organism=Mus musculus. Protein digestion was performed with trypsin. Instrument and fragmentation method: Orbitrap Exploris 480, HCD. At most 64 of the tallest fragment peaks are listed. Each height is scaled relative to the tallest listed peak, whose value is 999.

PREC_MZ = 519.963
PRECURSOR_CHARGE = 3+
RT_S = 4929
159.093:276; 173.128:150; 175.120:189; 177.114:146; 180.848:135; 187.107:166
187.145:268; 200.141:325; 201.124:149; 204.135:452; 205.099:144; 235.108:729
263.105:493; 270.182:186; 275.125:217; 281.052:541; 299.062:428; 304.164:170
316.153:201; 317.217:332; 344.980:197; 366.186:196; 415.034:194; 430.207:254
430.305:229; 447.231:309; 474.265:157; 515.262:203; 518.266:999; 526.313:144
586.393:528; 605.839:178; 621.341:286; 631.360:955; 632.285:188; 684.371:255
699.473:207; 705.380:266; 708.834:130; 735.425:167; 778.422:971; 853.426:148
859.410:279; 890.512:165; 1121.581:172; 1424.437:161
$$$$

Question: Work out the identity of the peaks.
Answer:
586.393 → y6
204.135 → y2
317.217 → y3
200.141 → a2
621.341 → b11 2+
859.410 → b7
430.207 → b7 2+
430.305 → y4
699.473 → y7
515.262 → b9 2+
316.153 → b5 2+
270.182 → LGV internal
187.107 → y2-NH3

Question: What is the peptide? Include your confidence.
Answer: NLHHEVELGVLLGK
Estimated confidence: near certain, 99%

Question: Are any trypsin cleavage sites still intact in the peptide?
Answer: No, none.

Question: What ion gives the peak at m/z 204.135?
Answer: At m/z 204.135 the ion is y2, which denotes the last 2 residues (GK), charge 1+.